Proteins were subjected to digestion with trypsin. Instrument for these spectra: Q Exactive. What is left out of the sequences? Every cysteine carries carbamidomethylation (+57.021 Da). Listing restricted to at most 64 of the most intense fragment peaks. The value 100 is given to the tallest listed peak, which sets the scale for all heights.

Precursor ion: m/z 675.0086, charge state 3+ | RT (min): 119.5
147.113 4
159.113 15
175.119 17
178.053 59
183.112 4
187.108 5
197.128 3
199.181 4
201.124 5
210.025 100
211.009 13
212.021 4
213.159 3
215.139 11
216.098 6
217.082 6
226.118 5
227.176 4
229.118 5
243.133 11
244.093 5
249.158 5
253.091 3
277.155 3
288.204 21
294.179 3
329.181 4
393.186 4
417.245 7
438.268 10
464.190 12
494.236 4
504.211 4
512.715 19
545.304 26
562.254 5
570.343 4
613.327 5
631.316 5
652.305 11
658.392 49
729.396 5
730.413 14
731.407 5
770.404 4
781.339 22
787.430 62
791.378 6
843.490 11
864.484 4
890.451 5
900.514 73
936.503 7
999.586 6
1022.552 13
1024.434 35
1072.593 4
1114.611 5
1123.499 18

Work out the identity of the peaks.
175.12 y1 +R, 288.20 y2 +L, 417.25 y3 +E, 545.30 y4 +Q, 658.39 y5 +L, 787.43 y6 +E, 900.51 y7 +L, 999.59 y8 +V, 1114.61 y9 +D, 494.24 b4, 652.31 b6 +SA, 1024.43 b9 +EQD, 512.72 b9^2, 1123.50 b10 +V, 562.25 b10^2, 770.40 y6-NH3, 613.33 y10-NH3^2, 504.21 b9-NH3^2, 213.16 internal-VL, 215.14 internal-LE-CO, 216.10 internal-QD-CO, 243.13 internal-LE, 244.09 internal-QD, 253.09 internal-HD

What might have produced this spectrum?
LQHDSAEQDVLELQELR (0.99)

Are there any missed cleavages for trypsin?
Zero.

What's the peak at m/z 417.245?
At m/z 417.245: y3, corresponding to the last 3 residues (ELR), charge 1+.